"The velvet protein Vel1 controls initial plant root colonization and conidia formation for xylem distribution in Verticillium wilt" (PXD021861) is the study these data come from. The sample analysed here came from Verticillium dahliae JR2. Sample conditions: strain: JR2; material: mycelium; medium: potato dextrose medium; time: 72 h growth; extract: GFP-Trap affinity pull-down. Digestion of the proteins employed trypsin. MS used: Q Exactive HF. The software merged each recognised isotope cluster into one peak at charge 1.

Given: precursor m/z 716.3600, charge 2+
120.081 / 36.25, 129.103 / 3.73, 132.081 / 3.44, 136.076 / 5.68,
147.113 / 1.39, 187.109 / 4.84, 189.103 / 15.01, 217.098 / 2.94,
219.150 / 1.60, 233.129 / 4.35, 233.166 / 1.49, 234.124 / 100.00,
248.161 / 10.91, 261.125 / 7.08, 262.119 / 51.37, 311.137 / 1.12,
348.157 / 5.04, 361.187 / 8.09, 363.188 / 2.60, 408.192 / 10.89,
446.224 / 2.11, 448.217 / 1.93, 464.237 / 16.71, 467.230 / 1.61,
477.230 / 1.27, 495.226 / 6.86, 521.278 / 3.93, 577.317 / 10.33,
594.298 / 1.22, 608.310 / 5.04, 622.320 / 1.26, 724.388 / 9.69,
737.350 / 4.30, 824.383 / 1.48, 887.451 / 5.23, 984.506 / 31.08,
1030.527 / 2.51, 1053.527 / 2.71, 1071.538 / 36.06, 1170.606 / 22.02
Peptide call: (+57.02)-GFVSPYFITDTK, 70%; or another sequence or form, 30%
Observed mass: 1430.705 Da
Annotation: 120.08 = imm. F; 129.10 = y(1)-18; 136.08 = imm. Y; 147.11 = y(1); 187.11 = internal VS; 233.13 = internal PY-28; 234.12 = a(2); 248.16 = y(2); 261.13 = internal PY; 262.12 = b(2); 311.14 = internal YF; 348.16 = internal SPY; 361.19 = b(3); 363.19 = y(3); 408.19 = internal PYF; 446.22 = y(4)-18; 448.22 = b(4); 464.24 = y(4); 495.23 = internal SPYF; 521.28 = internal PYFI; 577.32 = y(5); 724.39 = y(6); 737.35 = internal PYFITD; 887.45 = y(7); 984.51 = y(8); 1053.53 = y(9)-18; 1071.54 = y(9); 1170.61 = y(10)